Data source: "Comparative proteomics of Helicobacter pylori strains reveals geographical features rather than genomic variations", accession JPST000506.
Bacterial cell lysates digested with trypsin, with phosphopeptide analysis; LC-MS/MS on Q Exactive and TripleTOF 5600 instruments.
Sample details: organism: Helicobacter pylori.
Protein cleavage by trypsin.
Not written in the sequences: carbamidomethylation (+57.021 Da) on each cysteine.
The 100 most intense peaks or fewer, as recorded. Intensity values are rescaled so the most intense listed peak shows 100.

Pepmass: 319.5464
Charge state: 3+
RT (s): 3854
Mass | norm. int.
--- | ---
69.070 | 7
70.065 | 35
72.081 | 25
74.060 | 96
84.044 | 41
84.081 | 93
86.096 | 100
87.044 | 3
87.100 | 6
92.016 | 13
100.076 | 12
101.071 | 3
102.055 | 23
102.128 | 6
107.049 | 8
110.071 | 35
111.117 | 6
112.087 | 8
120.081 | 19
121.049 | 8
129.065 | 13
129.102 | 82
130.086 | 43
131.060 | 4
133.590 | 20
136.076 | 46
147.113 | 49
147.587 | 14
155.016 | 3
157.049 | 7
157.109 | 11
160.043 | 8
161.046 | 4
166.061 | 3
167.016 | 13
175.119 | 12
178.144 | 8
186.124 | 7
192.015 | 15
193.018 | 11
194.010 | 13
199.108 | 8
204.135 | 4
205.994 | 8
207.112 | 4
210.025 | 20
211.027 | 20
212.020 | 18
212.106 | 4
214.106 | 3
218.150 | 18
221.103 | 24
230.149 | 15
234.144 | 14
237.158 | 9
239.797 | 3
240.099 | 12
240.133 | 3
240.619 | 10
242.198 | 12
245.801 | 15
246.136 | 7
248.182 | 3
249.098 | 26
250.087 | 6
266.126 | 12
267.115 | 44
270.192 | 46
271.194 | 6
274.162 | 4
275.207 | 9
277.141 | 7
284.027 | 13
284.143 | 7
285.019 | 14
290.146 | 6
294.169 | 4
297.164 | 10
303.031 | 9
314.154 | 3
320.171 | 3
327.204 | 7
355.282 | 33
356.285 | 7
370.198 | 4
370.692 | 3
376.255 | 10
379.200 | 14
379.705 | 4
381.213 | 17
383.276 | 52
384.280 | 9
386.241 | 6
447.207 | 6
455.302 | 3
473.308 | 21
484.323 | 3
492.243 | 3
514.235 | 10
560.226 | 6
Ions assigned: 147.11: y1 +K | 74.06: y1^2+ | 275.21: y2 +K | 376.26: y3 +T | 473.31: y4 +P | 237.16: y4^2+ | 270.19: b2 +RL | 383.28: b3 +I | 484.32: b4 +T | 129.10: y1-18 | 130.09: y1-17 | 455.30: y4-18 | 242.20: a2 | 355.28: a3 | 327.20: internal PTK | 70.07: imm(P) | 84.08: imm(K-17) | 86.10: imm(L/I) | 112.09: imm(R-17) | 87.10: imm(L/I) 13C | 271.19: b2 13C | 356.29: a3 13C | 384.28: b3 13C
ID: RLITPTKK
Posterior probability: 0.99
Mods: none
Matched intensity: 46%
Bonds covered: 6 of 7